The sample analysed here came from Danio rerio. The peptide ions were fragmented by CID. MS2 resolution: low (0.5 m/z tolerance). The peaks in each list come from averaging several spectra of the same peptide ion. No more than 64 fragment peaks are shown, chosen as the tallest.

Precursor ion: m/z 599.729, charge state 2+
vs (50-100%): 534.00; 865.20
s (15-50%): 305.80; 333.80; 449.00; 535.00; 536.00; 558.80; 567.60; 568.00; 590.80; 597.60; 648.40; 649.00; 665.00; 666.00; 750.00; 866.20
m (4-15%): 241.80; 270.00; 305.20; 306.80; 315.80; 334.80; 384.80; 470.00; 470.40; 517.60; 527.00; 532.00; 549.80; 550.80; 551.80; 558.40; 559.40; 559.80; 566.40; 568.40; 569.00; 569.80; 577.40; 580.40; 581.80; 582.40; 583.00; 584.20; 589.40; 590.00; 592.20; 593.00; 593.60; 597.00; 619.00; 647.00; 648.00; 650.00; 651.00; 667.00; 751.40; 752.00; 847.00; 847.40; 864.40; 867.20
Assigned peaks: 305.80 = a2, 315.80 = b2-H2O, 333.80 = b2, 449.00 = b3, 532.00 = b4-H2O, 534.00 = y4, 535.00 = y4 isotope, 549.80 = b4, 590.80 = prec-H2O++, 647.00 = b5-H2O, 649.00 = y5, 650.00 = y5 isotope, 665.00 = b5, 666.00 = b5 isotope, 750.00 = y6, 865.20 = y7, 866.20 = y7 isotope
Top candidate: M[Oxidation]WDTDPM[Oxidation]DR
Match probability: 0.95
Elemental formula: C48H71N13O19S2
Monoisotopic mass: 1197.4431 Da
Share of listed intensity explained: 50%
Stretches of unproven order: M1-W2, P6-R9